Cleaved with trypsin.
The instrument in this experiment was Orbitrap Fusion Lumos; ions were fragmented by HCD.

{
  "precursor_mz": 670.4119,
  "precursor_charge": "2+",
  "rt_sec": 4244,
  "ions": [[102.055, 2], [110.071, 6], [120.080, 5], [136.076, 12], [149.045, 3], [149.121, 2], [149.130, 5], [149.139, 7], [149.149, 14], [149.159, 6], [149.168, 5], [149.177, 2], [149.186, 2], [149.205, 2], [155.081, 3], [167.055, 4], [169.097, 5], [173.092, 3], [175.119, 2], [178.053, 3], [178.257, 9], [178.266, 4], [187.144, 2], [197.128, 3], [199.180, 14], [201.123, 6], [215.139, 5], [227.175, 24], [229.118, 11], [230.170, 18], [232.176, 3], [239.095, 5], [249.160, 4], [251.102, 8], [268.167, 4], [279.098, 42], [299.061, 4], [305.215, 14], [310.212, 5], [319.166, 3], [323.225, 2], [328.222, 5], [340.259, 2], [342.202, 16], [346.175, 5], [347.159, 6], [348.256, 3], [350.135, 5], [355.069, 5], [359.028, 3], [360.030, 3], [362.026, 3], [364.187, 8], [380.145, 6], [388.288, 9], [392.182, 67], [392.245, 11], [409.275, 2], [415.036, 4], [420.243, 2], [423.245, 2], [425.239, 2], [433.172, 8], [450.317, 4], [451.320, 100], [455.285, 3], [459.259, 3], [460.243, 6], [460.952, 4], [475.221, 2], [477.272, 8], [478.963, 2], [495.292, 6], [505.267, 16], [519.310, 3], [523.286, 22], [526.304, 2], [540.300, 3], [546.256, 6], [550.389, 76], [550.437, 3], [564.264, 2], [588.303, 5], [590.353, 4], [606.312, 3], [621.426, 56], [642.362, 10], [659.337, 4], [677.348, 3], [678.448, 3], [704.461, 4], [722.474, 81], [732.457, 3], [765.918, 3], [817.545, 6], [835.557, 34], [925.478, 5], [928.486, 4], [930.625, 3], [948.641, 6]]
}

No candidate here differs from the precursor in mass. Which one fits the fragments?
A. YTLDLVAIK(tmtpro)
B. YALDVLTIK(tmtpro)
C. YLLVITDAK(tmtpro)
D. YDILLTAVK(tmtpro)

Answer: D
Matched ions (b and y): 2 for A, 1 for B, 1 for C and 9 for D.

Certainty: 0.99
Peak annotations:
y1 451.320
y4 722.474
y2 550.389
b3 392.182
y3 621.426
b2 279.098
y5 835.557
IL internal 227.175
b4 505.267
DIL internal 342.202
IL-28 internal 199.180
intact tag 305.215
imm Y 136.076
DI internal 229.118
a3 364.187
a4 477.272
a2 251.102
y5-18 817.545
DI-28 internal 201.123
y6 948.641
LLT internal 328.222
LT internal 215.139
LLT-18 internal 310.212
y4-18 704.461
DILL internal 455.285
y6-18 930.625
TA internal 173.092
TA-18 internal 155.081
LT-18 internal 197.128
ILL internal 340.259
y5-18(2+) 409.275
LT-28 internal 187.144